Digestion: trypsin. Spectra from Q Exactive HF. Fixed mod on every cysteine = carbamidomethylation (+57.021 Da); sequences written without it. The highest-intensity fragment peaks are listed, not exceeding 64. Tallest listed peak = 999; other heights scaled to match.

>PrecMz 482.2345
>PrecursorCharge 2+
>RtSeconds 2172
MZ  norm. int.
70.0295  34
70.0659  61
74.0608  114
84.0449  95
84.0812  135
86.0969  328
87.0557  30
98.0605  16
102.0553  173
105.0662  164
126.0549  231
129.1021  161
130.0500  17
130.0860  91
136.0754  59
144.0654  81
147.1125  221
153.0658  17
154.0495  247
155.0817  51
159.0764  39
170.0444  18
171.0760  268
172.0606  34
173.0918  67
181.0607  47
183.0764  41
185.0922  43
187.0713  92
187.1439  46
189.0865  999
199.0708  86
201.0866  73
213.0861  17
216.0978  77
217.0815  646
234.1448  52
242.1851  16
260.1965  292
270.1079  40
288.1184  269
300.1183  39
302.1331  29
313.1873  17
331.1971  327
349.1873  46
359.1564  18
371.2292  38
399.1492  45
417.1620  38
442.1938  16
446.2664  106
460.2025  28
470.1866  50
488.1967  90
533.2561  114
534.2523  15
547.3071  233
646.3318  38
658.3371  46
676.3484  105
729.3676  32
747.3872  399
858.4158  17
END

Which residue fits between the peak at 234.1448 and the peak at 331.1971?
The gap is 97.0523, which matches proline (P), residue mass 97.0528.

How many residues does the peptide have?
Residues: 9.

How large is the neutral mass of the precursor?
Using (m/z − 1.00728) × 2, the mass is 962.454 Da.

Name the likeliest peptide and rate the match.
ESTLSDPSK (almost certain)

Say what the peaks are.
- 147.11: y1
- 234.14: y2
- 331.20: y3
- 533.26: y5
- 747.39: y7
- 217.08: b2
- 129.10: y1-H2O
- 130.09: y1-NH3
- 313.19: y3-H2O
- 199.07: b2-H2O
- 300.12: b3-H2O
- 102.06: a1
- 189.09: a2
- 185.09: internal PS
- 213.09: internal DP
- 70.07: imm. P
- 74.06: imm. T
- 84.04: imm. E-H2O
- 84.08: imm. K-NH3
- 86.10: imm. L/I

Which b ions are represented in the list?
b2.

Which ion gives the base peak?
That peak, m/z 189.0865, is a2: the first 2 residues (ES), charge 1+, minus CO.

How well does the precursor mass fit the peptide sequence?
m/z (calc) = 482.2351; error = -1.3 ppm.

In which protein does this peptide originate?
NmrA-like domain-containing protein (LOC100813308, I1K7Q8), residues 37 to 45; the same sequence is also encoded elsewhere (other genes: 1).